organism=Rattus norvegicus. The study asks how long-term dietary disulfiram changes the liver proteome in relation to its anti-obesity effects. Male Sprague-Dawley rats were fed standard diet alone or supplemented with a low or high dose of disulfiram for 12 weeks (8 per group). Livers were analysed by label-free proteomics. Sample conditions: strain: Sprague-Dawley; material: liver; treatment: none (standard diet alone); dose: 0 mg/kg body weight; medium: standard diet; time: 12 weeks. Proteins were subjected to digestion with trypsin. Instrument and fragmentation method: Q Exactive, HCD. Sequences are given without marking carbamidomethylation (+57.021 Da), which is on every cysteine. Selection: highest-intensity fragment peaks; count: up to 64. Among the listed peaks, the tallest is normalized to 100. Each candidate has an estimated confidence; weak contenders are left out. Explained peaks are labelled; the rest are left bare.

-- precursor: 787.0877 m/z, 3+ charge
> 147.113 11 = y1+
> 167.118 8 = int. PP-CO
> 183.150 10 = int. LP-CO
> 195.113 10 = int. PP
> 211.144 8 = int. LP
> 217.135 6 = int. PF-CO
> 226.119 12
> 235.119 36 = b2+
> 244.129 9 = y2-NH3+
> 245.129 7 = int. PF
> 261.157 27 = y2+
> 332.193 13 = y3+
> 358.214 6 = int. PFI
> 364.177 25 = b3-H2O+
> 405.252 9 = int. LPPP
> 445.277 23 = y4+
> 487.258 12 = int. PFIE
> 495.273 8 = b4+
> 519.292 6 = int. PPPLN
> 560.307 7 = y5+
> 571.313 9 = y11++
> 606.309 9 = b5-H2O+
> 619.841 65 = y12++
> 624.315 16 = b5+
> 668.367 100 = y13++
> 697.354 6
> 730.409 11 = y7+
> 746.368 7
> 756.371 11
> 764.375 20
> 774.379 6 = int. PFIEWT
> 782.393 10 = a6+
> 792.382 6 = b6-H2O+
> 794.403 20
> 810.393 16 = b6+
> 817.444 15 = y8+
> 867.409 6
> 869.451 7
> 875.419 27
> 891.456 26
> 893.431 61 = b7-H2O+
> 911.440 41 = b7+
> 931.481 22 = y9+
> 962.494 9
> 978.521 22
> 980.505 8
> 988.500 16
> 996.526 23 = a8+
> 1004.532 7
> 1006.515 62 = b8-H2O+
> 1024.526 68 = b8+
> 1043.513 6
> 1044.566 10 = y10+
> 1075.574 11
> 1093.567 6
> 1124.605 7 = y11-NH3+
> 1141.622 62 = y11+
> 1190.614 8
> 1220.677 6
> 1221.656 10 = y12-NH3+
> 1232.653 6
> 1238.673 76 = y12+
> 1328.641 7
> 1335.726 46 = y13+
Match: HPFIEWTLPPPLNSGLDLANK (very high, 99%)
Mods: none
Elemental formula: C111H167N27O30
Precursor mass error: +1.7 ppm
Share of listed intensity explained: 80%
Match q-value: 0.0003